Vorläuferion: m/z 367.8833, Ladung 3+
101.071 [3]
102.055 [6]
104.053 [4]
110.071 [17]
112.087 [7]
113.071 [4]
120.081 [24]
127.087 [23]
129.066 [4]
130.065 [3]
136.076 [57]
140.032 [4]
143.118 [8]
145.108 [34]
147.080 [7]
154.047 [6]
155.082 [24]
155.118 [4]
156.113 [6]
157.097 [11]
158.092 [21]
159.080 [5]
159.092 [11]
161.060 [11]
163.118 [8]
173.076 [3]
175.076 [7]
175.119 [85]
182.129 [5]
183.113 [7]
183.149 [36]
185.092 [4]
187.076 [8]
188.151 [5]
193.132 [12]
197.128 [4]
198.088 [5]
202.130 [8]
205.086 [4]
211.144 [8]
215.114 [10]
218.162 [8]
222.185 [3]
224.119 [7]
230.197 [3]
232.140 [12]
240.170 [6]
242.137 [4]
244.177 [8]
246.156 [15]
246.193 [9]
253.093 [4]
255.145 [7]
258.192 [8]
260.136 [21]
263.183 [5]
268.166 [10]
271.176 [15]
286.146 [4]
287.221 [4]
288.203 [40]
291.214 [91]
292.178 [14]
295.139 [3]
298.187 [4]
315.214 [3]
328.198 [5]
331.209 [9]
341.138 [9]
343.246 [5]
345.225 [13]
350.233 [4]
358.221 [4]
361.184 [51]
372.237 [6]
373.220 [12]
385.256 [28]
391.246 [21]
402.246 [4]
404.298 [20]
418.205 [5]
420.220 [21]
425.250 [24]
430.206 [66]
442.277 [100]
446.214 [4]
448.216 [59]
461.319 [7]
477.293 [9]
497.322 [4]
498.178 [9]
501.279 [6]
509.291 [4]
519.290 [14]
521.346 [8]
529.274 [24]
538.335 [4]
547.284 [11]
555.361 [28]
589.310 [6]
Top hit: (+144.10)-TDSVIGPIR
P(correct): 99%
Also possible: none found
PTMs: an iTRAQ 4-plex tag on the N-terminus | Theoretical neutral mass: 1100.6312 Da | Precursor error: -2.8 ppm | Source protein: CUB and zona pellucida-like domain-containing protein 1 (Cuzd1, P70412) | Location: 531-539 | Order not fixed by the main ion series: none
Assigned peaks: 112.087 = Imm-R-17; 127.087 = int(GP-28); 145.108 = whole tag; 155.082 = int(GP); 158.092 = y1-17; 175.119 = y1; 183.149 = int(PI-28); 193.132 = y3^2; 211.144 = int(PI); 218.162 = a1; 246.156 = b1; 268.166 = int(IGP); 271.176 = y2-17; 288.203 = y2; 361.184 = b2; 385.256 = y3; 420.220 = a3; 425.250 = y4-17; 430.206 = b3-18; 442.277 = y4; 448.216 = b3; 519.290 = a4; 529.274 = b4-18; 538.335 = y5-17; 547.284 = b4; 555.361 = y5

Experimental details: The sample was taken from Mus musculus. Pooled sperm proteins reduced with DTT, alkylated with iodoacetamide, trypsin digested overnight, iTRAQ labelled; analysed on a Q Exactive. Experimental condition: material: sperm; itraq mix: Cmtm4 knockout and wild type. The proteins had been digested by trypsin. MS/MS acquired on Q Exactive.